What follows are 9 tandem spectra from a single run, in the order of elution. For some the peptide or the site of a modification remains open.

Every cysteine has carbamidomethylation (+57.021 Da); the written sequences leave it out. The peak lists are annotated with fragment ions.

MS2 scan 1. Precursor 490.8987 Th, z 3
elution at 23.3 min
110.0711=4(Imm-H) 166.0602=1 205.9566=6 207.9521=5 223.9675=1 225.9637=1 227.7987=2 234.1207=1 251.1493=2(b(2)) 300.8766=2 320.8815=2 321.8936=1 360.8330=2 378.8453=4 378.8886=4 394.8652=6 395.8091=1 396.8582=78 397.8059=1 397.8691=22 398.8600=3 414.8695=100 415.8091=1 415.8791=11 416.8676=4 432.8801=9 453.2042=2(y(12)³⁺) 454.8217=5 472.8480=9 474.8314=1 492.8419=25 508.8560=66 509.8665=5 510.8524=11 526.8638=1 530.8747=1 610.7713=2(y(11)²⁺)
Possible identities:
1. LHSSEASHNHHSK: 60%

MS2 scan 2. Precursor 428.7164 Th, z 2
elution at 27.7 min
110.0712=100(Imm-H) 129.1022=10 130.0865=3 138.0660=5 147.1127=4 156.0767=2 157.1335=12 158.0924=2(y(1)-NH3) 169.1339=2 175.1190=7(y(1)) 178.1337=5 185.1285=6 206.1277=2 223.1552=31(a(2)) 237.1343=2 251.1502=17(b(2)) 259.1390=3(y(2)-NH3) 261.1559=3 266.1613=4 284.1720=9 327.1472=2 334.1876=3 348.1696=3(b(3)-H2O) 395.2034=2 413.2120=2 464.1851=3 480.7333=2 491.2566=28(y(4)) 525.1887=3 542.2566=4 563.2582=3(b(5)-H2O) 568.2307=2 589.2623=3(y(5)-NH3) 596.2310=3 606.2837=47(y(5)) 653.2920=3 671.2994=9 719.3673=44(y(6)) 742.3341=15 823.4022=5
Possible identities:
1. HLDSQTR: 99%

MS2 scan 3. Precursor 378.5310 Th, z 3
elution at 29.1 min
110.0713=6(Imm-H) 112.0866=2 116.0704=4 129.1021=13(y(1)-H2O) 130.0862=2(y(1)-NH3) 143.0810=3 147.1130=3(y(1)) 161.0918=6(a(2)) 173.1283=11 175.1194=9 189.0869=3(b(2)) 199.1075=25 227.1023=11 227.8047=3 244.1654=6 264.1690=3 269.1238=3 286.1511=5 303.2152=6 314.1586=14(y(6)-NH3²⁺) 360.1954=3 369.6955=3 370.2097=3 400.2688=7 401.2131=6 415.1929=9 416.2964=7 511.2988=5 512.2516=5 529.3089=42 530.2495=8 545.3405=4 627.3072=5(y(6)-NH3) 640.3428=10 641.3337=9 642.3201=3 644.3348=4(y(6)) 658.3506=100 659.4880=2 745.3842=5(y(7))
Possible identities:
1. TSTVTTAHTSK: 90%

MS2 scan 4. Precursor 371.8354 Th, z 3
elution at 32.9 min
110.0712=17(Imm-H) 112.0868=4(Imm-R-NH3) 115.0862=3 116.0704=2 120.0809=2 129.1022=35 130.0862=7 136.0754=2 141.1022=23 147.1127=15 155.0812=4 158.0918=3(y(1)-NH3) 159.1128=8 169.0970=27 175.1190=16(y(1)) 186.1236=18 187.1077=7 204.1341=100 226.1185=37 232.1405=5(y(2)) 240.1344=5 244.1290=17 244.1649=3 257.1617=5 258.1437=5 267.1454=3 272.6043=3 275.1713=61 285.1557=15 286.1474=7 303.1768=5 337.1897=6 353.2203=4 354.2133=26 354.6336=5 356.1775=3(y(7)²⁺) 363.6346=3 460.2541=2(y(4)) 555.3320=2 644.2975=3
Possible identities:
1. EASDGGHLDGR: 90%

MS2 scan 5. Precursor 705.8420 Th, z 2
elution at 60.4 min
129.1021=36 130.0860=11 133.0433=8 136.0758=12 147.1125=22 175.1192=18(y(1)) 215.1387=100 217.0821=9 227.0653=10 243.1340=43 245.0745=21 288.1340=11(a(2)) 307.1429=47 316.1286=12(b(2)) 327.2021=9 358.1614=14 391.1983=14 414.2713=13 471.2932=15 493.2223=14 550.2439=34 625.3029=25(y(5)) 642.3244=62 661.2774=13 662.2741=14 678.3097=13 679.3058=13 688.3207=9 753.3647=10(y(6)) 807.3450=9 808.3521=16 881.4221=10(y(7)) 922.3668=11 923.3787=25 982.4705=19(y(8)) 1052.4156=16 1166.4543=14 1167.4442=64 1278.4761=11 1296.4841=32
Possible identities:
1. EWLTQQPEHSR: 90%
Likely co-fragmented peptide: IEDEDEQGWCK, 2+, precursor 704.79. Ions: y(1) 147.11, b(2) 243.13, y(2) 307.14, b(3) 358.16, y(3) 493.22, y(4) 550.24, y(6) 807.35, y(7) 922.37

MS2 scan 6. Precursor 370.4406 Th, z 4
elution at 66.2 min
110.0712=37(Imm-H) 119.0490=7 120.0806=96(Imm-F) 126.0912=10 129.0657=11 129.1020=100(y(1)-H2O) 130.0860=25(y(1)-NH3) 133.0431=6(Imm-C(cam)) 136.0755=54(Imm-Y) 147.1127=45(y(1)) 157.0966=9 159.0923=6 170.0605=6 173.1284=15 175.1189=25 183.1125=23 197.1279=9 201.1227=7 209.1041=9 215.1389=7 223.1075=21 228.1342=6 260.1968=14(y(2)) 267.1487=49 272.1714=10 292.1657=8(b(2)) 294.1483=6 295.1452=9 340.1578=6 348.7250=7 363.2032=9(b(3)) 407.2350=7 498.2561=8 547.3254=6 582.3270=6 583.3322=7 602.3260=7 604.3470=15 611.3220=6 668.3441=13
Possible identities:
1. YKAPTDHCFVLK: 90%

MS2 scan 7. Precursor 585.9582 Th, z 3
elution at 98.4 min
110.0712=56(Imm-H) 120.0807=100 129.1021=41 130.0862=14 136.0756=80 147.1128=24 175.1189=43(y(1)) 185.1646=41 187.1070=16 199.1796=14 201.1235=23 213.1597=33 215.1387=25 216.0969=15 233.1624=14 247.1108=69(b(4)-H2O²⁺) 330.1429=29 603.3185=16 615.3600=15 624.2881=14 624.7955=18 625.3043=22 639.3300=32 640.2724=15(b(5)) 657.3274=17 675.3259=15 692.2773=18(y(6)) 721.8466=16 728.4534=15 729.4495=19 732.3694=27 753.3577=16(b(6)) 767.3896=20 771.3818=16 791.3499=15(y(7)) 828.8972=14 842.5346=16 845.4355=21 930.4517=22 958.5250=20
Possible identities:
1. HMIEEIVLVDDASER: 90%

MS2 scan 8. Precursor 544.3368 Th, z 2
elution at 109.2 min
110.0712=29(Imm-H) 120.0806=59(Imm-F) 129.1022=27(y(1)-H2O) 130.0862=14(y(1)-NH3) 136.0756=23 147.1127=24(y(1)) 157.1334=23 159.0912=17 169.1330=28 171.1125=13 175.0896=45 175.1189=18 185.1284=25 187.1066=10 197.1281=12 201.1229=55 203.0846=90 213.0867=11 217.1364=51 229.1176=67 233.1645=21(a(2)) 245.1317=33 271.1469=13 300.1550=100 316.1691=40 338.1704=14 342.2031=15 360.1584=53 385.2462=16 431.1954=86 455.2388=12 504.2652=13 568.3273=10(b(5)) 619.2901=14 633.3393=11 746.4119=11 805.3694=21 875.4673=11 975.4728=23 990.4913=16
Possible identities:
1. LFIGHFLLK: 90%

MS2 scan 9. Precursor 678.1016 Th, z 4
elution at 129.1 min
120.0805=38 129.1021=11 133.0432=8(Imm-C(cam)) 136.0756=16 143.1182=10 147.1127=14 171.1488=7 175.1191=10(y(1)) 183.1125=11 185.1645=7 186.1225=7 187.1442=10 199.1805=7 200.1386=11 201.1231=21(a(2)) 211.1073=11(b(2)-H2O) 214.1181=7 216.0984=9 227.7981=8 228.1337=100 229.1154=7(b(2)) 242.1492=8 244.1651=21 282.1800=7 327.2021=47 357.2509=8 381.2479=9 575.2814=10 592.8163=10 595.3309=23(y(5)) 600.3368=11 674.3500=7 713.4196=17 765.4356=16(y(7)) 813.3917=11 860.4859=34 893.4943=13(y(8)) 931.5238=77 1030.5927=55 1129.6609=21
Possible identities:
1. DITQQLQSMCVALGASIQGLPSHVR: 60%
Likely co-fragmented peptide: LNVVAFLNELPK, 2+, precursor 678.90. Ions: y(1) 147.11, b(2) 228.13, y(2) 244.17, b(3) 327.20, y(3) 357.25, y(5) 600.34, y(6) 713.42, y(7) 860.49, y(8) 931.52, y(9) 1030.59, y(10) 1129.66

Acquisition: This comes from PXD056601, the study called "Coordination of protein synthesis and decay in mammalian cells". This one is from Mus musculus. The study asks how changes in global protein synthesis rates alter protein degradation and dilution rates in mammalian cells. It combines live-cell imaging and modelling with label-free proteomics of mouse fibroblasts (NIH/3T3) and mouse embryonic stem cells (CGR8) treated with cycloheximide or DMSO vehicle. Digested with trypsin. The peptide ions were fragmented by HCD; the mass spectrometer was Orbitrap Exploris 480.